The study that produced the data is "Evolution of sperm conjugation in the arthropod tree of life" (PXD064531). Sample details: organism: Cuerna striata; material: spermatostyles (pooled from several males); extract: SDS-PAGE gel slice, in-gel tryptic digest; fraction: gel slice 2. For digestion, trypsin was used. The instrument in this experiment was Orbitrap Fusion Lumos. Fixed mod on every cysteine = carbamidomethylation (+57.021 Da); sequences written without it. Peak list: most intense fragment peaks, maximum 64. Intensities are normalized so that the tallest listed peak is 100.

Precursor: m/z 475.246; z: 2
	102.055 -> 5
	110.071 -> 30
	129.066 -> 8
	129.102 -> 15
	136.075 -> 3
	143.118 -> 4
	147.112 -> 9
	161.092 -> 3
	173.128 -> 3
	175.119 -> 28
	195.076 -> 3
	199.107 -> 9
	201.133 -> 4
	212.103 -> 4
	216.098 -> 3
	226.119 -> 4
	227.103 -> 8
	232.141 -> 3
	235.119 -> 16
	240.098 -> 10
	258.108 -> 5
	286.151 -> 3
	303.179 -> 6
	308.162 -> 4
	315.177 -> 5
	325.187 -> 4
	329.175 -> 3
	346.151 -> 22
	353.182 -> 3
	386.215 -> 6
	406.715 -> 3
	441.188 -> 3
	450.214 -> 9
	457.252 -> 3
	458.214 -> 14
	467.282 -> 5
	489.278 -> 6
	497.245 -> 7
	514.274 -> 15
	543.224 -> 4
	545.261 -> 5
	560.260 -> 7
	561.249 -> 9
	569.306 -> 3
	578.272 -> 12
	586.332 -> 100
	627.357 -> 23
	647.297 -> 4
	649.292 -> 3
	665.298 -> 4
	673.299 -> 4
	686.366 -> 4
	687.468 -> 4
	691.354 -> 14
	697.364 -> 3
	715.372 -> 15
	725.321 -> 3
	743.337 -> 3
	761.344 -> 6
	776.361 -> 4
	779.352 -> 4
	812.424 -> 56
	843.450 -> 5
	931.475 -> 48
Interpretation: HPEPGAVSR
Match confidence: 99%
Modifications: none | Elemental formula: C40H64N14O13 | Theoretical neutral mass: 948.4777 Da | Share of listed intensity explained: 49% | Bond coverage: 5 of 8 | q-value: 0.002 | Protein match: aspartate carbamoyltransferase (g.24307, A0A1B6FCL9) | Residues: 54-62 | Order not shown by the fragments: G5-S8
Assigned peaks:
586.332  y_6
812.424  y_8
110.071  immonium H
175.119  y_1
346.151  b_3-H2O
235.119  b_2
715.372  y_7
199.107  int. PE-CO
227.103  int. PE
129.066  int. GA
489.278  y_5
102.055  immonium E
226.119  int. PGA
325.187  int. PGAV
569.306  y_6-NH3
697.364  y_7-H2O
406.715  y_8^2+